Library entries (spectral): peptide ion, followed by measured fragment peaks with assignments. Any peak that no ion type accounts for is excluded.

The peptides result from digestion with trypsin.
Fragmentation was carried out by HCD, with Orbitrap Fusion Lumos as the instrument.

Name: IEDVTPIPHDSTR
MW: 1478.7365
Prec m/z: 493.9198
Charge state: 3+
[175.119, 1964] (y1+), [215.139, 10000] (a2+), [243.134, 5023] (b2+), [308.146, 1745] (y5++), [316.150, 1181] (int DVT)
[356.672, 7357] (y6++), [358.161, 1544] (b3+), [363.198, 4062] (y3+), [461.741, 1425] (y8++), [478.225, 4588] (y4+)
[512.264, 1289] (y9++), [712.336, 9026] (y6+), [922.473, 3675] (y8+)
//
How sure: very high, 99%